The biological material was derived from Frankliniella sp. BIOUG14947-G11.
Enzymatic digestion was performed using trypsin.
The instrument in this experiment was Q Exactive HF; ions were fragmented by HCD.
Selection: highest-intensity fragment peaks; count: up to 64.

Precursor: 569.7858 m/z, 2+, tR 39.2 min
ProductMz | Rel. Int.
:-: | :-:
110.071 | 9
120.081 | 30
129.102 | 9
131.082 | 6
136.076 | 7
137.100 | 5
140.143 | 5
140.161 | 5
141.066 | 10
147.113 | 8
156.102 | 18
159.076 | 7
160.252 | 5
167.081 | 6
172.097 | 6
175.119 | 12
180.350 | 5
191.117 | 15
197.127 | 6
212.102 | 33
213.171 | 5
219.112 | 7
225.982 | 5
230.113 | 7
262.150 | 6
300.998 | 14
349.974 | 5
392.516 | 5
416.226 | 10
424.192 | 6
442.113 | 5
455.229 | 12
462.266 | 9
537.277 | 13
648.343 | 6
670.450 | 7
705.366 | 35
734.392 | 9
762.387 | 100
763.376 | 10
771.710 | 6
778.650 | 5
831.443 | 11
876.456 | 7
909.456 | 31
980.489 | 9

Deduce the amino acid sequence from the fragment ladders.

With a charge of 2+, the precursor at m/z 569.7858 amounts to 1137.557 Da as a neutral molecule.

y series, C-terminal end first, starting from the mass of water plus a proton (19.018):
y1 175.119: +156.101 = R
y2 262.150: +87.031 = S
y(n) 462.266: +200.116 = possibly L/I + S, or T + V (order not shown)
y(n) 648.343: +186.077 = W
y(n) 705.366: +57.023 = G
y(n) 762.387: +57.021 = G
y(n) 909.456: +147.069 = F
y(n) 980.489: +71.033 = A
The last y ion falls 158.08 short of MH+, which corresponds to possibly A + S, or G + T (order not shown)

Take a proton (1.007) as the start and read the b series from the N-terminus:
b2 159.076: +158.069 = possibly A + S, or G + T (order not shown)
b3 230.113: +71.037 = A

These steps get as far as [158.069]AFGGW[200.116]SR, leaving the gaps open.

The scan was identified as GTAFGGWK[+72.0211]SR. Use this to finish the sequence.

GT weighs 158.069, for the gap of 158.069.
K[+72.0211] weighs 200.116, for the gap of 200.116.
Whole peptide: calculated 1137.557 Da, measured 1137.557.

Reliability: 90%
Peak labels: 762.387 [y6], 705.366 [y5], 212.102 [b3-H2O], 909.456 [y7], 120.081 [imm(F)], 191.117 [internal-AF-CO], 175.119 [y1], 455.229 [y7 2+], 141.066 [b2-H2O], 980.489 [y8], 462.266 [y3], 159.076 [b2], 230.113 [b3], 219.112 [internal-AF], 648.343 [y4], 131.082 [a2], 262.150 [y2]